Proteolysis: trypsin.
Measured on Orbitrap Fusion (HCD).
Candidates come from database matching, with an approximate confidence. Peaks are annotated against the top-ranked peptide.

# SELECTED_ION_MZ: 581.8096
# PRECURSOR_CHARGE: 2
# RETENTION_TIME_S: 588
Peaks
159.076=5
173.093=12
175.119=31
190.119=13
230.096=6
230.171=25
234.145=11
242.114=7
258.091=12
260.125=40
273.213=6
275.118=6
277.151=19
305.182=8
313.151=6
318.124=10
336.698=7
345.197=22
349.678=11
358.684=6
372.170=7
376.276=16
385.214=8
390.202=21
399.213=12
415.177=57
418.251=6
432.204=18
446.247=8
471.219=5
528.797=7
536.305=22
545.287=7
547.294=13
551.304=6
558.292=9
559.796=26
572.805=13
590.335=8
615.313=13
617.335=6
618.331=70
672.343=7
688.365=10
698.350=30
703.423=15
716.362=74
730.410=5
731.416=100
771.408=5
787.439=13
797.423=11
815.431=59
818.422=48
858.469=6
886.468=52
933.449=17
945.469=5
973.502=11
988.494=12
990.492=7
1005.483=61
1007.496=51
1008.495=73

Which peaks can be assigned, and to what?
731.416 b5; 618.331 b4; 415.177 y3-17; 818.422 y7; 175.119 y1; 230.171 intact tag; 345.197 b1; 432.204 y3; 703.423 a5; 547.294 b3; 572.805 precursor-18(2+); 988.494 b7; 318.124 y2-17; 446.247 b2; 590.335 a4; 545.287 y4; 418.251 a2

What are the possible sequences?
[+229.1629]-DTTALPC[+57.0215]R [98%]

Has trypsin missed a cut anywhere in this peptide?
No site was missed.

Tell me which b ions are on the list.
b1, b2, b3, b4, b5 and b7.